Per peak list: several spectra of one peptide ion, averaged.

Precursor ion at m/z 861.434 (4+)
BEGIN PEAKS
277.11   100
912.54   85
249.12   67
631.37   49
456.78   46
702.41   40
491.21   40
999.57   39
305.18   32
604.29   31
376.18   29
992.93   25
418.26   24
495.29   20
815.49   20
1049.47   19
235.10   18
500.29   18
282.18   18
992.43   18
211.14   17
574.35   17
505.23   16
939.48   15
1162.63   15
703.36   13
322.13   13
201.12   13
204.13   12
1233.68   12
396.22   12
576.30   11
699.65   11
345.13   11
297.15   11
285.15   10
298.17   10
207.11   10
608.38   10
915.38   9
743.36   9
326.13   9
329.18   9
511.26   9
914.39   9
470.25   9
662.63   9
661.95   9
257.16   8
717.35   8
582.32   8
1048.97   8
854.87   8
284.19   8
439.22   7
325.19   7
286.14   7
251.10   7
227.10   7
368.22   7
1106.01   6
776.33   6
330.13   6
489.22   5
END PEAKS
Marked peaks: 201.12 y4-NH3^2+, 204.13 y2, 207.11 internal AY-CO, 211.14 internal PL, 235.10 internal AY, 249.12 a2, 251.10 internal YS, 277.11 b2, 282.18 internal PLA, 284.19 internal GLL, 285.15 internal AGGV, 298.17 internal SPL, 305.18 y3, 322.13 internal AYS, 376.18 b3, 396.22 internal PLAGG, 418.26 y4, 456.78 y10^2+, 491.21 b4, 495.29 internal PLAGGV, 500.29 y11^2+, 574.35 y6, 576.30 a5, 604.29 b5, 631.37 y7, 702.41 y8, 703.36 b6, 815.49 y9, 912.54 y10, 914.39 b15^2+, 992.43 b17^2+, 992.93 b17^2+ isotope, 999.57 y11, 1048.97 b18^2+, 1049.47 b18^2+ isotope, 1162.63 y12, 1233.68 y13
Interpretation: FEVDLVEVC[Carbamidomethyl]HPNNC[Carbamidomethyl]NVGLLAYSPLAGGVLTGK, 0.99
Molecular formula: C152H240N40O47S2
Calculated monoisotopic mass: 3441.7061 Da
Residues whose order the peaks leave open: F1-E2, E7-N15, V16-G17, G27-V28, G31-K32

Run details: Sample origin: Zea mays. Ions fragmented via CID.